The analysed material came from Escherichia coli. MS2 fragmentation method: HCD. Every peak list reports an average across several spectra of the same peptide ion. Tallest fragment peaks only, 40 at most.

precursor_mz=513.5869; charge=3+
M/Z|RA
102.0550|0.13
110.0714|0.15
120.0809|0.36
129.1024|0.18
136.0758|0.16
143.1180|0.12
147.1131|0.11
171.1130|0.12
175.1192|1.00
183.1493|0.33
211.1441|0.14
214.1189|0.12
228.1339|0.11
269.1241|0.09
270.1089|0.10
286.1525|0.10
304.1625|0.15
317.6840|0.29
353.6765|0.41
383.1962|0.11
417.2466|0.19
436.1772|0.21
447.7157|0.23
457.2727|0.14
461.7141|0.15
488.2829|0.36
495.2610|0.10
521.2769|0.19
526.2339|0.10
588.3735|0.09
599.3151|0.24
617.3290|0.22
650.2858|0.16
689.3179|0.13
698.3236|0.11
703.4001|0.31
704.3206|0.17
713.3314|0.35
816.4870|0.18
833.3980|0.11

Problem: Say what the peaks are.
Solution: 175.1192 is y1 +R, 304.1625 is y2 +E, 417.2466 is y3 +L, 488.2829 is y4 +A, 617.3290 is y5 +E, 833.3980 is y7 +SE, 713.3314 is y13^2, 171.1130 is b2 +LG, 228.1339 is b3 +G, 286.1525 is y2-H2O, 599.3151 is y5-H2O, 704.3206 is y13-H2O^2, 143.1180 is a2, 214.1189 is int. GGV, 102.0550 is imm E

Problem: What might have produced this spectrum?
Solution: LGGVLLDSEEALER + a potassium ion in place of a proton (+37.956 Da) (site open)
How sure: 99%

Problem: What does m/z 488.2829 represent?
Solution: Identity of m/z 488.2829: y4 - the last 4 residues (ALER), charge 1+.

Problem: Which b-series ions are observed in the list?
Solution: b2 and b3.

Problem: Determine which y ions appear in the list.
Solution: y1, y2, y3, y4, y5, y7 and y13.

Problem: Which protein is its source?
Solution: Acetylglutamate kinase (argB, P0A6C8), residues 9 to 22.